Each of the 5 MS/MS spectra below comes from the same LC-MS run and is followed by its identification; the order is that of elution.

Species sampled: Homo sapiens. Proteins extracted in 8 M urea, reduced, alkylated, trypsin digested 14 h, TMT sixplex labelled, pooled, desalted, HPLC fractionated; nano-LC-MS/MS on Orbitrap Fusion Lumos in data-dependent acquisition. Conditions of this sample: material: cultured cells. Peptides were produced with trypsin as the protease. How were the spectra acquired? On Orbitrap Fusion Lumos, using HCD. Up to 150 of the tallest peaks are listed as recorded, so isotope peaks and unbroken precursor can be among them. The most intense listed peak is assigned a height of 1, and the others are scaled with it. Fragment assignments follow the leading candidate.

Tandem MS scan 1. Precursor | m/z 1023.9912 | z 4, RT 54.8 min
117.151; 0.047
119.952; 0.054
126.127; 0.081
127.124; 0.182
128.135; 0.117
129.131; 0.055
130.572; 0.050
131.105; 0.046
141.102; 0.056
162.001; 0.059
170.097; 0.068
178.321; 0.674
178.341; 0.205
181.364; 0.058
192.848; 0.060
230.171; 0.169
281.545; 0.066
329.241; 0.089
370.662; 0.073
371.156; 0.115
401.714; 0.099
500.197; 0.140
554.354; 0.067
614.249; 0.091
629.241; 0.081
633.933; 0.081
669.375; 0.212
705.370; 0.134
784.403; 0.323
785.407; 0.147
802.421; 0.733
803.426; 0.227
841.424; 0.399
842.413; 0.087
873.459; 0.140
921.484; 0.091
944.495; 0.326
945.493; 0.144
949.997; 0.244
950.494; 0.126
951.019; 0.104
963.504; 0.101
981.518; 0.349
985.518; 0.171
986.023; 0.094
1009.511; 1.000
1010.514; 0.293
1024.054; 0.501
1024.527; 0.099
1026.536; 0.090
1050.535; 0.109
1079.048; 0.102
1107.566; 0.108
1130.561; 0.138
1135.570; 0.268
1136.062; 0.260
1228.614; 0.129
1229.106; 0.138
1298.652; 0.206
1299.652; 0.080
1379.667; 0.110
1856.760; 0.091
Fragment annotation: 705.370 = y(7); 802.421 = y(8); 401.714 = y(8)++; 873.459 = y(9); 944.495 = y(10); 1130.561 = y(12); 1298.652 = y(14); 921.484 = y(17)++; 949.997 = y(18)++; 985.518 = y(19)++; 1135.570 = y(23)++; 1228.614 = y(25)++; 329.241 = b(1); 554.354 = b(4); 669.375 = b(5); 784.403 = b(6); 841.424 = b(7); 1009.511 = b(9); 1379.667 = b(13); 981.518 = a(9); 371.156 = internal PSGE; 500.197 = internal PSGEE; 629.241 = internal PSGEEE; 230.171 = whole tag; 126.127 = reporter ion; 127.124 = reporter ion; 128.135 = reporter ion; 129.131 = reporter ion; 785.407 = b(6) isotope; 803.426 = y(8) isotope; 945.493 = y(10) isotope; 950.494 = y(18)++ isotope; 986.023 = y(19)++ isotope; 1010.514 = b(9) isotope; 1136.062 = y(23)++ isotope; 1229.106 = y(25)++ isotope; 1299.652 = y(14) isotope
Matches:
  [+229.1629]-VGPADDGPAPSGEEEGEGGGEAGGK[+229.1629]EPAADAAPGPSAAFR: fairly confident, 90%
Monoisotopic mass: 4091.9350 Da
Intensity explained: 71%
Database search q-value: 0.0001
Protein: General transcription factor 3C polypeptide 4 (GTF3C4, Q9UKN8)
Observed mass: 4091.936 Da
Stretches of unproven order: G2-A4, P8-A9, P10-E13, G16-E17, G18-E21, G24-E26, P27-A28, A29-D30, G34-R40

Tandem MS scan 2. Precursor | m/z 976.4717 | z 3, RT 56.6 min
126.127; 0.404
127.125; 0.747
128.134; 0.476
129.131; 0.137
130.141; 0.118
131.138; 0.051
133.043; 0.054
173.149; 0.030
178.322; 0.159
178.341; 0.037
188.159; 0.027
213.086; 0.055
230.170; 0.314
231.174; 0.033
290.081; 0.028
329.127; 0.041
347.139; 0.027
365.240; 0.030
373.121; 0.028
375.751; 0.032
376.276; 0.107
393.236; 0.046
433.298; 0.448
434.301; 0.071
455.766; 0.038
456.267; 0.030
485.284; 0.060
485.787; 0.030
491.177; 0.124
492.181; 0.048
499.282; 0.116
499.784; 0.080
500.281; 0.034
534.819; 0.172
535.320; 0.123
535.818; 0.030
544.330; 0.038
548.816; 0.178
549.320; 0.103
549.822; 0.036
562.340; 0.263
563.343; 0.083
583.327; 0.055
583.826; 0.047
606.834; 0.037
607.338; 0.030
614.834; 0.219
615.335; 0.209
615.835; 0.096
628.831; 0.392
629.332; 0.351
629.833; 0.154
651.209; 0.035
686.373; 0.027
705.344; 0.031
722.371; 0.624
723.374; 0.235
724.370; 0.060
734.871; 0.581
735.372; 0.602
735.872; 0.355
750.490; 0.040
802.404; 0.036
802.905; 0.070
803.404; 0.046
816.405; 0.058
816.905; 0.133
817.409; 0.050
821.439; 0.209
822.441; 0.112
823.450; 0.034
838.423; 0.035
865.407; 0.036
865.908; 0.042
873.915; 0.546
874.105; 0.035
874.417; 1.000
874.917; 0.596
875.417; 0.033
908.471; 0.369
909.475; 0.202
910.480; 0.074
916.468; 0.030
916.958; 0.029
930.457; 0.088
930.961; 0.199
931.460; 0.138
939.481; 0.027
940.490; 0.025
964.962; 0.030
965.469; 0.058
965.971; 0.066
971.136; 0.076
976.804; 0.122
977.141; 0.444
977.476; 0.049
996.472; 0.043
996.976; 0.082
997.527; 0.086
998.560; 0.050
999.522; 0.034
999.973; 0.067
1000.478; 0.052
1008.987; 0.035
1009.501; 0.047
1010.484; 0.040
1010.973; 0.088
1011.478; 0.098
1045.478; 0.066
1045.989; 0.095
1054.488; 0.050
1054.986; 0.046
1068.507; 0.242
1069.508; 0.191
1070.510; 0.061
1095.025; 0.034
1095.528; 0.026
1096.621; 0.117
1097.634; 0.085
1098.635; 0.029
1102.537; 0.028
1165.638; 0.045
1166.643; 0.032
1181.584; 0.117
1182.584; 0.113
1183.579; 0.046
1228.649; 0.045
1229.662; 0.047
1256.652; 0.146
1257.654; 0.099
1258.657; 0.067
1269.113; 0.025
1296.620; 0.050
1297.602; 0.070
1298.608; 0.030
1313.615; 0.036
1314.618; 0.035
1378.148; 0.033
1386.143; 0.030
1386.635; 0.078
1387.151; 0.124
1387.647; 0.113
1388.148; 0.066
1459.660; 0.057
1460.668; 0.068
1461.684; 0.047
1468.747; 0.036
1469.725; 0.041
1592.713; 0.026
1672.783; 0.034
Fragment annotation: 376.276 = y(1); 433.298 = y(2); 562.340 = y(3); 722.371 = y(4); 821.439 = y(5); 908.471 = y(6); 1068.507 = y(7); 1181.584 = y(8); 1296.620 = y(9); 1459.660 = y(10); 393.236 = b(1); 750.490 = b(2); 375.751 = b(2)++; 455.766 = b(3)++; 499.282 = b(4)++; 1096.621 = b(5); 548.816 = b(5)++; 1256.652 = b(6); 628.831 = b(6)++; 1468.747 = b(8); 734.871 = b(8)++; 816.405 = b(9)++; 873.915 = b(10)++; 930.457 = b(11)++; 1010.484 = b(12)++; 544.330 = y(3)-H2O; 705.344 = y(4)-NH3; 865.407 = b(10)-NH3++; 1045.478 = b(13)-NH3++; 1095.025 = b(14)-NH3++; 365.240 = a(1); 213.086 = internal PD; 290.081 = internal C[+57.0215]E; 329.127 = internal C[+57.0215]SV-H2O; 347.139 = internal C[+57.0215]SV; 373.121 = internal C[+57.0215]PD; 491.177 = internal PDYD; 133.043 = imm. C(cam); 230.170 = whole tag; 126.127 = reporter ion; 127.125 = reporter ion; 128.134 = reporter ion; 129.131 = reporter ion; 130.141 = reporter ion; 131.138 = reporter ion; 231.174 = whole tag isotope; 434.301 = y(2) isotope; 456.267 = b(3)++ isotope; 492.181 = internal PDYD isotope; 499.784 = b(4)++ isotope; 500.281 = b(4)++ 2nd isotope; 549.320 = b(5)++ isotope; 549.822 = b(5)++ 2nd isotope; 563.343 = y(3) isotope; 629.332 = b(6)++ isotope; 629.833 = b(6)++ 2nd isotope; 723.374 = y(4) isotope; 724.370 = y(4) 2nd isotope; 735.372 = b(8)++ isotope; 735.872 = b(8)++ 2nd isotope; 822.441 = y(5) isotope; 823.450 = y(5) 2nd isotope; 865.908 = b(10)-NH3++ isotope; 874.417 = b(10)++ isotope; 874.917 = b(10)++ 2nd isotope; 875.417 = b(10)++ 3rd isotope; 909.475 = y(6) isotope; 910.480 = y(6) 2nd isotope; 1069.508 = y(7) isotope; 1070.510 = y(7) 2nd isotope; 1095.528 = b(14)-NH3++ isotope; 1097.634 = b(5) isotope; 1098.635 = b(5) 2nd isotope; 1182.584 = y(8) isotope; 1183.579 = y(8) 2nd isotope; 1257.654 = b(6) isotope; 1258.657 = b(6) 2nd isotope; 1460.668 = y(10) isotope
Matches:
  [+229.1629]-YK[+229.1629]C[+57.0215]SVC[+57.0215]PDYDLC[+57.0215]SVC[+57.0215]EGK[+229.1629]: confident, 99%
Monoisotopic mass: 2926.3942 Da
Intensity explained: 72%
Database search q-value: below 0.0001
Protein: Sequestosome-1 (SQSTM1, Q13501)
Observed mass: 2926.393 Da
Stretches of unproven order: P7-D8

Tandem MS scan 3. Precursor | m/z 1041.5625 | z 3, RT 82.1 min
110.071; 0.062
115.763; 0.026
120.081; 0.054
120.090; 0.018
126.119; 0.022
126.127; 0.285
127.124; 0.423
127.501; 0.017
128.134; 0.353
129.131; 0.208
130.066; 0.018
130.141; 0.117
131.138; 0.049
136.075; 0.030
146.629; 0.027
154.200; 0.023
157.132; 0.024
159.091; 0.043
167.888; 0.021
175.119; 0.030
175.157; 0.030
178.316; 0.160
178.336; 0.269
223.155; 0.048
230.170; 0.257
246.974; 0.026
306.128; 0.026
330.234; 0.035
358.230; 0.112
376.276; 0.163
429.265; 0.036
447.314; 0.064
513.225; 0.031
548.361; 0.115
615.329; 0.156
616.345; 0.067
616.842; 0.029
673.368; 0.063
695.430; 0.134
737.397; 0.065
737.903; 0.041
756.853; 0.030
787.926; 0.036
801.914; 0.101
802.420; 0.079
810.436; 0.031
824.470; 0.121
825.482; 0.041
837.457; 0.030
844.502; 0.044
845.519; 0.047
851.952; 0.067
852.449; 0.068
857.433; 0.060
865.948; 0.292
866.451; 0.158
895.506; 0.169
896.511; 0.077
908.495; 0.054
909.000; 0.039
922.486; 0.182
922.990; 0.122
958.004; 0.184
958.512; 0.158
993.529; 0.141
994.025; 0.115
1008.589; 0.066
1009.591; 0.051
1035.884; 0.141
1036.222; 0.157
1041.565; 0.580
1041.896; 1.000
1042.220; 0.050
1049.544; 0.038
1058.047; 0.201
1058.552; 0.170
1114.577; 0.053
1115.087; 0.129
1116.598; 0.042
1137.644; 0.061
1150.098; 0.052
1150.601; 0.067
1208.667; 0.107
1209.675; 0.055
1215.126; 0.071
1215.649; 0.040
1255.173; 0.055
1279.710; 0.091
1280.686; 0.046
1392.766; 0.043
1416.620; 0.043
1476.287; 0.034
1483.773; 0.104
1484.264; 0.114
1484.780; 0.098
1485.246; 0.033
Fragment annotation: 376.276 = y(1); 447.314 = y(2); 548.361 = y(3); 695.430 = y(4); 824.470 = y(5); 895.506 = y(6); 1008.589 = y(7); 1137.644 = y(8); 1208.667 = y(9); 1279.710 = y(10); 358.230 = b(1); 429.265 = b(2); 615.329 = b(4); 616.345 = b(7)++; 673.368 = b(8)++; 737.397 = b(9)++; 801.914 = b(10)++; 865.948 = b(11)++; 922.486 = b(12)++; 958.004 = b(13)++; 993.529 = b(14)++; 1058.047 = b(15)++; 1114.577 = b(16)++; 1150.098 = b(17)++; 1116.598 = y(16)-NH3++; 857.433 = b(11)-NH3++; 1049.544 = b(15)-NH3++; 330.234 = a(1); 1035.884 = precursor-NH3+++; 1041.565 = precursor+++; 120.081 = imm. F; 230.170 = whole tag; 126.119 = reporter ion; 126.127 = reporter ion; 127.124 = reporter ion; 128.134 = reporter ion; 129.131 = reporter ion; 130.141 = reporter ion; 131.138 = reporter ion; 616.842 = b(7)++ isotope; 737.903 = b(9)++ isotope; 802.420 = b(10)++ isotope; 866.451 = b(11)++ isotope; 896.511 = y(6) isotope; 922.990 = b(12)++ isotope; 958.512 = b(13)++ isotope; 994.025 = b(14)++ isotope; 1009.591 = y(7) isotope; 1036.222 = precursor-NH3+++ isotope; 1041.896 = precursor+++ isotope; 1058.552 = b(15)++ isotope; 1115.087 = b(16)++ isotope; 1150.601 = b(17)++ isotope; 1209.675 = y(9) isotope
Matches:
  [+229.1629]-QAADQMK[+229.1629]NQEQLAAELAEFTAK[+229.1629]: confident, 99%
Monoisotopic mass: 3121.6686 Da
Intensity explained: 79%
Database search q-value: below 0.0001
Protein: Radixin (RDX, P35241)
Observed mass: 3121.666 Da
Stretches of unproven order: A3-D4, Q5-K7

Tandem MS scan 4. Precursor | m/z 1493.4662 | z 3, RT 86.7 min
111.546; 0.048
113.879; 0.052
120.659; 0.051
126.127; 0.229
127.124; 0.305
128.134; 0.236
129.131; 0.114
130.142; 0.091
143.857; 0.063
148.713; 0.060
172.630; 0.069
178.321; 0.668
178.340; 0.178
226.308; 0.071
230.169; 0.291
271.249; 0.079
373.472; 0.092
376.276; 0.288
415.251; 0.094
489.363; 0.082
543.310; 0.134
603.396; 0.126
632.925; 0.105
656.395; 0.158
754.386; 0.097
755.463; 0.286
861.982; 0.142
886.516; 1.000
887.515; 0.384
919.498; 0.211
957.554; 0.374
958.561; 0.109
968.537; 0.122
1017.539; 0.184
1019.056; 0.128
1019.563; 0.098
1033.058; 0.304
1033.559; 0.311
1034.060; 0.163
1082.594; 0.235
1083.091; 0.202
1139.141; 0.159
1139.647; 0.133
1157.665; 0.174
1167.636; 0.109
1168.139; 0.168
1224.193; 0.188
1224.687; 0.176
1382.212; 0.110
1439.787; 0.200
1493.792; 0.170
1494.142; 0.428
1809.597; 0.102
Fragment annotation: 376.276 = y(1); 489.363 = y(2); 603.396 = y(3); 957.554 = y(7); 1157.665 = y(9); 415.251 = b(2); 543.310 = b(3); 656.395 = b(4); 755.463 = b(5); 886.516 = b(6); 1017.539 = b(7); 861.982 = b(11)++; 968.537 = b(13)++; 1033.058 = b(14)++; 1082.594 = b(15)++; 1139.141 = b(16)++; 1167.636 = b(17)++; 1224.193 = b(18)++; 230.169 = whole tag; 126.127 = reporter ion; 127.124 = reporter ion; 128.134 = reporter ion; 129.131 = reporter ion; 130.142 = reporter ion; 887.515 = b(6) isotope; 958.561 = y(7) isotope; 1033.559 = b(14)++ isotope; 1034.060 = b(14)++ 2nd isotope; 1083.091 = b(15)++ isotope; 1139.647 = b(16)++ isotope; 1168.139 = b(17)++ isotope; 1224.687 = b(18)++ isotope
Matches:
  [+229.1629]-GQQLVMMPNK[+229.1629]HNVEVLGILSDDVETDTVAPGENLK[+229.1629]: confident, 99%
Monoisotopic mass: 4477.3805 Da
Intensity explained: 70%
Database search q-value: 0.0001
Protein: Eukaryotic peptide chain release factor GTP-binding subunit ERF3A (GSPT1, P15170)
Observed mass: 4477.377 Da
Stretches of unproven order: G1-Q2, P8-H11, N12-V13, L19-D26, T27-V28, A29-E32

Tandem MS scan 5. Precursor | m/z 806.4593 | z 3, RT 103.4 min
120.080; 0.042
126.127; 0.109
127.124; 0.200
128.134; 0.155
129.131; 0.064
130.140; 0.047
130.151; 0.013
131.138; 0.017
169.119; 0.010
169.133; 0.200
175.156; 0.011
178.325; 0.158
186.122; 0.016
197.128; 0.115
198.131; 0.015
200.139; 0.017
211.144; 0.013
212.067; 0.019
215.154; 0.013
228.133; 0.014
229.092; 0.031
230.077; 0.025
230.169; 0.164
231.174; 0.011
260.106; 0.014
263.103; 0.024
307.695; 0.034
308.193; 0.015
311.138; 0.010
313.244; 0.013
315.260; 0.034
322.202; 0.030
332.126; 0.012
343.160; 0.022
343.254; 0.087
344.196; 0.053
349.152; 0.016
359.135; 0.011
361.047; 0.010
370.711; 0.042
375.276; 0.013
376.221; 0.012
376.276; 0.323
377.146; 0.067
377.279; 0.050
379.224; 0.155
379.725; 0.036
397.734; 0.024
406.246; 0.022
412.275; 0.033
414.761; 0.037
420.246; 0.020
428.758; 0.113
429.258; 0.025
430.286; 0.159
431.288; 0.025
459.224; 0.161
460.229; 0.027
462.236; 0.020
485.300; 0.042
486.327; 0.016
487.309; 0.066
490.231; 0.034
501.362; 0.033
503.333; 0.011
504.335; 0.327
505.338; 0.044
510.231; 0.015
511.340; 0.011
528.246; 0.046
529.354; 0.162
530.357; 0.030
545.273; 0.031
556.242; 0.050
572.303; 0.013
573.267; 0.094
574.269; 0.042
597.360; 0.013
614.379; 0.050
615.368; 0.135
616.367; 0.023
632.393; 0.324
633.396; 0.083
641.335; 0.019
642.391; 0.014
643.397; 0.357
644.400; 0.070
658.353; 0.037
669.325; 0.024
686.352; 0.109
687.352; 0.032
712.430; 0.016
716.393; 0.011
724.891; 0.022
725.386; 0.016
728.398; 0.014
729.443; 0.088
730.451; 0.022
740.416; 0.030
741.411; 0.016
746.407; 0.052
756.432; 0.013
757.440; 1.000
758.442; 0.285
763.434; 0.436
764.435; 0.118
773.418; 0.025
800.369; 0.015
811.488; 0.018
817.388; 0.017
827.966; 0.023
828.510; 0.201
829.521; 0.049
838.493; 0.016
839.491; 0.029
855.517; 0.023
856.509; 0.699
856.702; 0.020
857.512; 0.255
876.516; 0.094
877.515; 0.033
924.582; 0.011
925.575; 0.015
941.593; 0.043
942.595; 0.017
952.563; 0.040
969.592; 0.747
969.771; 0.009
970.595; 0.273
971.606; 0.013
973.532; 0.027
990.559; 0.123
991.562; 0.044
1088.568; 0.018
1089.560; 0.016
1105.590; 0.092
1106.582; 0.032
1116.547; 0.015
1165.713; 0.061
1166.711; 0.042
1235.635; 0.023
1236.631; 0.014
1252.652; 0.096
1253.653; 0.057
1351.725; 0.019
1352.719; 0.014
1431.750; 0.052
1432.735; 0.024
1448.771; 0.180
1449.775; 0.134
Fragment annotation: 376.276 = y(1); 504.335 = y(2); 632.393 = y(3); 763.434 = y(4); 876.516 = y(5); 990.559 = y(6); 1105.590 = y(7); 1252.652 = y(8); 1351.725 = y(9); 1448.771 = y(10); 724.891 = y(10)++; 343.254 = b(1); 430.286 = b(2); 529.354 = b(3); 643.397 = b(4); 757.440 = b(5); 856.509 = b(6); 969.592 = b(7); 1165.713 = b(9); 486.327 = y(2)-H2O; 487.309 = y(2)-NH3; 614.379 = y(3)-H2O; 615.368 = y(3)-NH3; 746.407 = y(4)-NH3; 973.532 = y(6)-NH3; 1088.568 = y(7)-NH3; 1235.635 = y(8)-NH3; 1431.750 = y(10)-NH3; 412.275 = b(2)-H2O; 511.340 = b(3)-H2O; 740.416 = b(5)-NH3; 838.493 = b(6)-H2O; 952.563 = b(7)-NH3; 315.260 = a(1); 501.362 = a(3); 729.443 = a(5); 828.510 = a(6); 941.593 = a(7); 169.133 = internal PV-CO; 197.128 = internal PV; 200.139 = internal NL-CO; 211.144 = internal LP; 228.133 = internal NL; 229.092 = internal NN; 230.077 = internal DN; 260.106 = internal MQ; 263.103 = internal FD; 343.160 = internal DNL; 344.196 = internal PVF; 377.146 = internal FDN; 459.224 = internal PVFD; 490.231 = internal FDNL; 573.267 = internal PVFDN; 686.352 = internal PVFDNL; 120.080 = imm. F; 230.169 = whole tag; 126.127 = reporter ion; 127.124 = reporter ion; 128.134 = reporter ion; 129.131 = reporter ion; 130.140 = reporter ion; 131.138 = reporter ion; 198.131 = internal PV isotope; 231.174 = whole tag isotope; 377.279 = y(1) isotope; 431.288 = b(2) isotope; 460.229 = internal PVFD isotope; 505.338 = y(2) isotope; 530.357 = b(3) isotope; 574.269 = internal PVFDN isotope; 616.367 = y(3)-NH3 isotope; 633.396 = y(3) isotope; 644.400 = b(4) isotope; 687.352 = internal PVFDNL isotope; 730.451 = a(5) isotope; 758.442 = b(5) isotope; 764.435 = y(4) isotope; 829.521 = a(6) isotope; 857.512 = b(6) isotope; 877.515 = y(5) isotope; 942.595 = a(7) isotope; 970.595 = b(7) isotope; 971.606 = b(7) 2nd isotope; 991.562 = y(6) isotope; 1166.711 = b(9) isotope; 1236.631 = y(8)-NH3 isotope; 1253.653 = y(8) isotope; 1352.719 = y(9) isotope; 1449.775 = y(10) isotope
Matches:
  [+229.1629]-ISVNNVLPVFDNLMQQK[+229.1629]: confident, 99%
Monoisotopic mass: 2416.3554 Da
Intensity explained: 86%
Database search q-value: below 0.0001
Protein: Cathepsin D (CTSD, P07339)
Observed mass: 2416.356 Da
Stretches of unproven order: none